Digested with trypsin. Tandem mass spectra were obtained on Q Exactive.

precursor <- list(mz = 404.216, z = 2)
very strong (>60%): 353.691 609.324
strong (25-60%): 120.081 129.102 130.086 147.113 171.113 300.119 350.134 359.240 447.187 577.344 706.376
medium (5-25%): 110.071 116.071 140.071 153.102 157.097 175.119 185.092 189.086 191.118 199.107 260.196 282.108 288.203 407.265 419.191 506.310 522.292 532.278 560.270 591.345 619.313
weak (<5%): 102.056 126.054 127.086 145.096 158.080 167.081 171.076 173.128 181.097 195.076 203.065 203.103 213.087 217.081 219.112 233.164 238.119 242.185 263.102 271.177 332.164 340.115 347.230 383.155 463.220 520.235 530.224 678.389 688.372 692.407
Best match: TPSDFLK (99%)
Modifications: none | Theoretical neutral mass: 806.4174 Da | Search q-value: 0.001 | Neutral mass: 806.417 Da | Stretches of unproven order: none
Fragment assignments:
y1 147.11
y2 260.20
y3 407.27
y4 522.29
y5 609.32
y6 706.38
y6++ 353.69
b2 199.11
y1-H2O 129.10
y1-NH3 130.09
y2-H2O 242.19
y6-H2O 688.37
b2-H2O 181.10
b4-H2O 383.16
b5-H2O 530.22
a2 171.11
internal-PS-CO 157.10
internal-PS-H2O 167.08
internal-PS 185.09
internal-SD 203.07
internal-DF 263.10
internal-PSD-H2O 282.11
internal-PSD 300.12
internal-SDF 350.13
internal-PSDF 447.19
internal-SDFL 463.22
internal-PSDFL 560.27
imm F 120.08